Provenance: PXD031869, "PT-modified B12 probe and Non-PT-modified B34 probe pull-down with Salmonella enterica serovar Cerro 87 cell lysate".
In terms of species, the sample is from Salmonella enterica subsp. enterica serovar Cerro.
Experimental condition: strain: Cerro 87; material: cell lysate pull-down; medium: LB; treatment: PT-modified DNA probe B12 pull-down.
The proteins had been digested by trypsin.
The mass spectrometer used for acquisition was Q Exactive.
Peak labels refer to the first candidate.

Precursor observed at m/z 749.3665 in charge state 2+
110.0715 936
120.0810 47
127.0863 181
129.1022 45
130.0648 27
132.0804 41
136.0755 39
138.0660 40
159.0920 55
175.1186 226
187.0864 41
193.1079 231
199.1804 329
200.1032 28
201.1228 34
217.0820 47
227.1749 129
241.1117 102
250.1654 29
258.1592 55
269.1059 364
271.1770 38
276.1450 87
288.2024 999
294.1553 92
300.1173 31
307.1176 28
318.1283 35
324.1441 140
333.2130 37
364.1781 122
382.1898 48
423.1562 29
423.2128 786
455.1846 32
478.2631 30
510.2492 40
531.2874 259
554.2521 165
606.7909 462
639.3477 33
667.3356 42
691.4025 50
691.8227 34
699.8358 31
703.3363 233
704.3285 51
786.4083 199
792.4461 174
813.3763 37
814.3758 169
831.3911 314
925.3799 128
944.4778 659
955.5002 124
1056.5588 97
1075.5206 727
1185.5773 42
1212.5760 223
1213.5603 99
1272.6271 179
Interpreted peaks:
- y1 +R, 175.1186
- y2 +L, 288.2024
- y4 +QD, 531.2874
- y6 +GD, 703.3363
- y7 +Q, 831.3911
- y8 +L, 944.4778
- y9 +M, 1075.5206
- y10 +H, 1212.5760
- y10^2, 606.7909
- y11^2 +W, 699.8358
- b3 +VWH, 423.2128
- b4 +M, 554.2521
- b5 +L, 667.3356
- y2-NH3, 271.1770
- y7-H2O, 813.3763
- a2, 258.1592
- internal-HM-CO, 241.1117
- internal-HM, 269.1059
- internal-WH, 324.1441
- internal-HML, 382.1898
- internal-WHM, 455.1846
- internal-HMLQ, 510.2492
- Imm-H, 110.0715
- Imm-W, 159.0920
Leading candidate: VWHMLQGDQDLR (confidence 0.99)
Matched intensity: 69% | Backbone bonds with an ion: 9 of 11 | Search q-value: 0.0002 | Order taken from the database: G7-D8, Q9-D10
Probable second peptide in the scan: LLSETYTGTSIVSK (2+, m/z 749.90): b2 227.1749, y3 333.2130, y8 792.4461, y10 1056.5588, y12 1272.6271